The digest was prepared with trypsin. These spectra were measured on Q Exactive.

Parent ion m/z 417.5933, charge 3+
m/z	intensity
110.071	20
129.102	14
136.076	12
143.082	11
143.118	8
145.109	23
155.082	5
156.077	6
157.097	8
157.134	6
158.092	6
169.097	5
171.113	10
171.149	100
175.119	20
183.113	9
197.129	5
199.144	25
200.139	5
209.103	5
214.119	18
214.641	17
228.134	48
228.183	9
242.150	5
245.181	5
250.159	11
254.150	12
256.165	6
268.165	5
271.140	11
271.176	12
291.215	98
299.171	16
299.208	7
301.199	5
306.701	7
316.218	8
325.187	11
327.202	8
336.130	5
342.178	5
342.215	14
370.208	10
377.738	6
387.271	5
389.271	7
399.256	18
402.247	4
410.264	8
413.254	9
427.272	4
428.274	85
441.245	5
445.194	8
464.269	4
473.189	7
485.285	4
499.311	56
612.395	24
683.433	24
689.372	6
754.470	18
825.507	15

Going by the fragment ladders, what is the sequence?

Precursor m/z 417.5933 at 3+ works out to 1249.758 Da neutral mass.

y series, reading in from the C-terminus, initial value water plus a proton (19.018):
y1 291.215: +272.197 = K(+144.10)
y2 428.274: +137.059 = H
y3 499.311: +71.037 = A
y4 612.395: +113.084 = L/I
y5 683.433: +71.038 = A
y6 754.470: +71.037 = A
y7 825.507: +71.037 = A
Remaining mass between the last y ion and MH+: 425.26 = an unresolved gap

From the N-terminus, the b series, with one proton (1.007) as its origin:
b2 199.144: +198.137 = a mass that would fit V + V
b(n) 327.202: +128.058 = maybe Q, or A + G; order not shown

The complement of y 825.507 lies 99.06 from b 327.202: V

These singly charged ions give only part of the sequence: (198.137 Da)(128.058 Da)VAAALAHK(itraq4). Mass does not tell L from I, so L stands for either.

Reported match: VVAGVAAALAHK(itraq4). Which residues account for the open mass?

198.137 Da is VV, whose residues add up to 198.137.
128.058 Da is AG, whose residues add up to 128.059.
The whole peptide comes to 1249.763 Da, against 1249.758 measured.

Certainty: 0.99
Interpreted peaks:
- y1, 291.22
- y2, 428.27
- y2²⁺, 214.64
- y3, 499.31
- y3²⁺, 250.16
- y4, 612.40
- y4²⁺, 306.70
- y5, 683.43
- y6, 754.47
- y6²⁺, 377.74
- y7, 825.51
- y7²⁺, 413.25
- b2, 199.14
- b4, 327.20
- y2-H2O, 410.26
- a2, 171.15
- a4, 299.21
- int. GV-CO, 129.10
- int. AA, 143.08
- int. VA-CO, 143.12
- int. GV, 157.10
- int. VA, 171.11
- int. AH, 209.10
- int. AAA, 214.12
- int. VAG, 228.13
- int. VAA, 242.15
- int. AAL, 256.17
- int. AGVA, 299.17
- immonium H, 110.07
- cleaved tag, 145.11